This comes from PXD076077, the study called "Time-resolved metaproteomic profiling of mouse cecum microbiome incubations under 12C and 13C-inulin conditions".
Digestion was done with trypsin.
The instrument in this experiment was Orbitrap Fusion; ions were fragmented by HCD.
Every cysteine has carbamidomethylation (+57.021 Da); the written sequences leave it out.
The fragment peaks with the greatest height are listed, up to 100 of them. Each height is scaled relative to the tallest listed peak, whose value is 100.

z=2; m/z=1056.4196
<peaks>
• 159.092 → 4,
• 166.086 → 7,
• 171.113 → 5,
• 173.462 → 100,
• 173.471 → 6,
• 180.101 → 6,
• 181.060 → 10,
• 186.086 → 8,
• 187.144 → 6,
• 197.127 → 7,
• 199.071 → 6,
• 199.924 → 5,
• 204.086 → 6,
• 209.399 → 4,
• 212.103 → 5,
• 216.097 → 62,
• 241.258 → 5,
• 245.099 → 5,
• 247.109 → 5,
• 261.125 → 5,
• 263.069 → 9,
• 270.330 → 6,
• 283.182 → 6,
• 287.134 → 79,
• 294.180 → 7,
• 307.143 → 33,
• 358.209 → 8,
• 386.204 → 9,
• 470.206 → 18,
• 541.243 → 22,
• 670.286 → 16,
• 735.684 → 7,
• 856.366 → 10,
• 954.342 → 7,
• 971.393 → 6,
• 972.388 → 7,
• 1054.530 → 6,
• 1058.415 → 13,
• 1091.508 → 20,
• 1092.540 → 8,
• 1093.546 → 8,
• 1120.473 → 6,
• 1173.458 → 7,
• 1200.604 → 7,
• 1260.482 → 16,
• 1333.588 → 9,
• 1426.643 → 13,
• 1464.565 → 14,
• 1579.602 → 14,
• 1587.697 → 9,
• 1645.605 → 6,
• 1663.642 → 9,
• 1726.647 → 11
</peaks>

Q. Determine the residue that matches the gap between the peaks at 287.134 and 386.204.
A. Taking the difference yields 99.070, in agreement with valine (V), residue mass 99.068.

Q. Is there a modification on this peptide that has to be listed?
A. Yes, the peptide is modified: oxidation on M5.

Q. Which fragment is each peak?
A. 307.14 y2, 470.21 y3, 541.24 y4, 670.29 y5, 856.37 y6, 971.39 y7, 1058.42 y8, 1173.46 y9, 1260.48 y10, 1464.57 y12, 1579.60 y13, 1726.65 y14, 216.10 b2, 287.13 b3, 386.20 b4, 199.07 b2-NH3, 358.21 a4, 171.11 AV internal, 247.11 VM(+15.99) internal, 263.07 M(+15.99)D internal, 159.09 W immonium, 972.39 y7 13C

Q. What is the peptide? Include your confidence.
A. SQAVM(+15.99)DGFSDSDWEAYCK [99%]